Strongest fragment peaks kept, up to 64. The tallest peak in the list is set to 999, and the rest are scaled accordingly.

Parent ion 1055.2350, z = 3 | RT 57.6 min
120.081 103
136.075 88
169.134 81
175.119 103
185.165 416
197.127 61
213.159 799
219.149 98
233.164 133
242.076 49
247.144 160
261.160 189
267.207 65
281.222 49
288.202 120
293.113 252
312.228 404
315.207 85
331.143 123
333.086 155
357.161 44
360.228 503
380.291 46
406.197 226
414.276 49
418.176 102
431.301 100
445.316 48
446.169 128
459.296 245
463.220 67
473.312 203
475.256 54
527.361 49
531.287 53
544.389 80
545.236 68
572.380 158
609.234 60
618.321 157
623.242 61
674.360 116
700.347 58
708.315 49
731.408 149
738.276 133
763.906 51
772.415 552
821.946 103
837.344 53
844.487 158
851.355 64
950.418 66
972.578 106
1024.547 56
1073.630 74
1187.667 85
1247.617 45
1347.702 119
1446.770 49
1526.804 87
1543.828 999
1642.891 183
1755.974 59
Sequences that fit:
1. VLVFLVDC[+57.0215]GIYEIVPVC[+57.0215]NTKLLSNEIR, 99%
Molecular formula: C143H235N35O41S2
Calculated mass: 3162.6821 Da
Error: +0.3 ppm
Intensity explained: 87%
Backbone bonds with an ion: 19 of 26
Residues whose order the peaks leave open: V1-L2, V6-I10, Y11-E12, N24-E25
Fragment ions: y1 (175.119), y2 (288.202), y4 (531.287), y5 (618.321), y6 (731.408), y7 (844.487), y8 (972.578), y9 (1073.630), y10 (1187.667), y11 (1347.702), y11^2 (674.360), y12 (1446.770), y13 (1543.828), y13^2 (772.415), y14 (1642.891), y14^2 (821.946), y15 (1755.974), y17^2 (1024.547), b2 (213.159), b3 (312.228), b4 (459.296), b5 (572.380), y13-NH3 (1526.804), y13-NH3^2 (763.906), a2 (185.165), a4 (431.301), VP-CO internal (169.134), VP internal (197.127), VF-CO internal (219.149), FL-CO internal (233.164), VF internal (247.144), FL internal (261.160), YE internal (293.113), C[+57.0215]GI internal (331.143), DC[+57.0215]G internal (333.086), PVC[+57.0215] internal (357.161), LVF internal (360.228), IYE internal (406.197), DC[+57.0215]GI internal (446.169), GIYE internal (463.220), LVFL internal (473.312), FLVD internal (475.256), PVC[+57.0215]NTK internal (700.347), imm(F) (120.081), imm(Y) (136.075)

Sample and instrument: Conditions of this sample: run type: standard. MS2 fragmentation method: HCD. Origin: chemical peptide synthesis.